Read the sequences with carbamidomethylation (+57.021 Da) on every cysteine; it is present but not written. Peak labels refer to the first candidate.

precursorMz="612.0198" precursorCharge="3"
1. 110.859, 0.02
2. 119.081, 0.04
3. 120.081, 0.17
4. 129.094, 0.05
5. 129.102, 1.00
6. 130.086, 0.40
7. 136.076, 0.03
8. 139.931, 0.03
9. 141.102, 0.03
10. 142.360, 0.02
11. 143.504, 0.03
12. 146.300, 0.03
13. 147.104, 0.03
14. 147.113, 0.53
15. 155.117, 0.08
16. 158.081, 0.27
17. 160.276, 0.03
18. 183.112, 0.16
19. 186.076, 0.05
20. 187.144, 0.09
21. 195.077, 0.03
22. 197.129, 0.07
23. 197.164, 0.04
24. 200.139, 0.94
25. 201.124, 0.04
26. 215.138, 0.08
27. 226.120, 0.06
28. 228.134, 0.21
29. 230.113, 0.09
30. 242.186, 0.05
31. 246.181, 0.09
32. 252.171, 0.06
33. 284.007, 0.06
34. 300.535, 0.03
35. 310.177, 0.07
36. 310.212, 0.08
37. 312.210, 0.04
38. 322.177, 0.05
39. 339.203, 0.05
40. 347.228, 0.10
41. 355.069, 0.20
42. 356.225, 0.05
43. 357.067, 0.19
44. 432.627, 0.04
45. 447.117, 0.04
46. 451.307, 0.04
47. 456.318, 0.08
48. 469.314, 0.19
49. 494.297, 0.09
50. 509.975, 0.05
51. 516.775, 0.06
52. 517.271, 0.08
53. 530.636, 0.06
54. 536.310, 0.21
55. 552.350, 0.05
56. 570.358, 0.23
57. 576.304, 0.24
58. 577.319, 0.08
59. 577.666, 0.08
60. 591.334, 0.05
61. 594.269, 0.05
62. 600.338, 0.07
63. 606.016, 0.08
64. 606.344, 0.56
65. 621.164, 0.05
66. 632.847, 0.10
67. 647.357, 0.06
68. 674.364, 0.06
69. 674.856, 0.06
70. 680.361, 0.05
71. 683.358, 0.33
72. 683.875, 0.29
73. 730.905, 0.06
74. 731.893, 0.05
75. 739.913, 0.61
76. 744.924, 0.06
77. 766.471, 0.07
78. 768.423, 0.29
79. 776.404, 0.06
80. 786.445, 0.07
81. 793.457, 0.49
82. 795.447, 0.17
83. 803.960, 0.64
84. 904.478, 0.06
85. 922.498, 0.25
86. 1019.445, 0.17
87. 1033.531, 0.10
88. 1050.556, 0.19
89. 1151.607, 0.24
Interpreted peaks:
147.113,y_1 +K
246.181,y_2 +V
347.228,y_3 +T
494.297,y_4 +F
793.457,y_7 +GNK
922.498,y_8 +E
1050.556,y_9 +Q
1151.607,y_10 +T
576.304,y_10^2
632.847,y_11^2 +I
739.913,y_13^2 +LT
803.960,y_14^2 +K
536.310,y_14^3
228.134,b_2 +NL
356.225,b_3 +K
469.314,b_4 +L
570.358,b_5 +T
129.102,y_1-H2O
130.086,y_1-NH3
1033.531,y_9-NH3
516.775,y_9-H2O^2
517.271,y_9-NH3^2
674.364,y_12-H2O^2
674.856,y_12-NH3^2
730.905,y_13-H2O^2
795.447,y_14-NH3^2
339.203,b_3-NH3
451.307,b_4-H2O
552.350,b_5-H2O
200.139,a_2
606.016,precursor-H2O^3
606.344,precursor-NH3^3
183.112,internal-TV-H2O
187.144,internal-LT-CO
197.129,internal-LT-H2O
201.124,internal-TV
215.138,internal-LT
230.113,internal-TQ
242.186,internal-LK
456.318,internal-LKLT
120.081,immonium F
Best match: NLKLTITQEGNKFTVK (0.99)
Chemical formula: C82H140N22O25
Theoretical neutral mass: 1833.0360 Da
Precursor error: +0.9 ppm
Matched intensity: 70%
Organism: Homo sapiens

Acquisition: Origin (species): Homo sapiens. Fragment ions were generated by HCD.